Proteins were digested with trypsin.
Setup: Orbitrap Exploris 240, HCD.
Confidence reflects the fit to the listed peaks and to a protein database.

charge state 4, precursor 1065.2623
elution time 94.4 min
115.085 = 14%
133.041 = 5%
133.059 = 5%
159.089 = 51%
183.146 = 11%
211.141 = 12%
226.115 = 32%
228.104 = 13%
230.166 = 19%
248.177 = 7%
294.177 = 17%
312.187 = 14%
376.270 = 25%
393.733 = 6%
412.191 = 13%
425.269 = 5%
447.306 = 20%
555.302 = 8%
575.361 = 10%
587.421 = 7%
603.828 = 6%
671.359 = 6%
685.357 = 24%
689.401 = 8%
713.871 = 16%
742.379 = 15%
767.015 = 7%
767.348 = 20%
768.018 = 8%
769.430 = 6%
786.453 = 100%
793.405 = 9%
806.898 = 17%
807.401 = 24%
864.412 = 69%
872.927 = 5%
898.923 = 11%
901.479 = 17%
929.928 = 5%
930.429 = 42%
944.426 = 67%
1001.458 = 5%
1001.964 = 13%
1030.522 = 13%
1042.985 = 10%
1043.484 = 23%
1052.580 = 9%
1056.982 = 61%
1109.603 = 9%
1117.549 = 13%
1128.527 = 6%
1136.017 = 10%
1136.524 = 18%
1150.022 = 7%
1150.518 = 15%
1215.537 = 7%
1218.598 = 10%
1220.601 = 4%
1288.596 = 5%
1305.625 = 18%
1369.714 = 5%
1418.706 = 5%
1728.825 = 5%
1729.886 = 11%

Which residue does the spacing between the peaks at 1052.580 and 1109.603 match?
A difference of 57.023 is observed; it matches glycine (G), residue mass 57.021.

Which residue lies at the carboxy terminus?
Lysine (K)

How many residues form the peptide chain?
It has 32 residues.

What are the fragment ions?
376.270 y1 +K[+229.1629], 447.306 y2 +A, 575.361 y3 +Q, 689.401 y4 +N, 786.453 y5 +P, 393.733 y5^2+, 901.479 y6 +D, 1030.522 y7 +E, 1117.549 y8 +S, 1218.598 y9 +T, 1305.625 y10 +S, 1418.706 y11 +I, 1729.886 y14 +PIT, 587.421 b1 +[+229.1629]-K[+229.1629], 1052.580 b5, 1109.603 b6 +G, 555.302 b6^2+, 603.828 b7^2+ +P, 1369.714 b8 +Y, 685.357 b8^2+, 713.871 b9^2+ +G, 742.379 b10^2+ +G, 806.898 b11^2+ +E, 864.412 b12^2+ +D, 944.426 b13^2+ +C[+57.0215], 1056.982 b15^2+ +PQ, 1150.022 b16^2+ +W, 1215.537 b17^2+ +M, 769.430 y5-NH3, 1288.596 y10-NH3, 183.146 internal PI-CO, 211.141 internal PI, 226.115 internal PQ, 294.177 internal PIT-H2O, 312.187 internal PIT, 412.191 internal PQW, 425.269 internal PITI, 133.041 C(cam) immonium, 159.089 W immonium, 230.166 whole tag, 807.401 b11^2+ isotope, 1150.518 b16^2+ isotope

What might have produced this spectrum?
- [+229.1629]-K[+229.1629]FC[+57.0215]ASGPYGGEDC[+57.0215]PQWMVPITISTSEDPNQAK[+229.1629] (confidence 0.99)